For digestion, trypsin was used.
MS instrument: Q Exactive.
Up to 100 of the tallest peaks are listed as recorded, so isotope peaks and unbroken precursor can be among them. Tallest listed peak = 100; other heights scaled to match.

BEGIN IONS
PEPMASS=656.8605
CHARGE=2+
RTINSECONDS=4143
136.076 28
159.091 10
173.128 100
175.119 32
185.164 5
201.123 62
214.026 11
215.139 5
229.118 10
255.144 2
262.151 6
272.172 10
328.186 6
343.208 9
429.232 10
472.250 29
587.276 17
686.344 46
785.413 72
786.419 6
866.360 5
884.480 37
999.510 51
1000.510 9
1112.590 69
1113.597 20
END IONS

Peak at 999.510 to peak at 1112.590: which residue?
The residue matching the gap of 113.080 is leucine or isoleucine (L/I), residue mass 113.084.

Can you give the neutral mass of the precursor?
1311.706 Da. Working: subtract the proton mass 1.00728 from the m/z, then multiply by 2.

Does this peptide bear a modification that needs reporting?
No.

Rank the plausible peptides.
- TVLDVVVDEAPR (near certain, 99%)

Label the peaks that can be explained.
175.119	y1
272.172	y2
343.208	y3
472.250	y4
587.276	y5
686.344	y6
785.413	y7
884.480	y8
999.510	y9
1112.590	y10
201.123	b2
429.232	b4
255.144	y2-NH3
173.128	a2
229.118	internal LD
328.186	internal VLD
786.419	y7 isotope
1000.510	y9 isotope
1113.597	y10 isotope

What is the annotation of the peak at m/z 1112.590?
m/z 1112.590 is assigned as y10, that is, the last 10 residues (LDVVVDEAPR), charge 1+.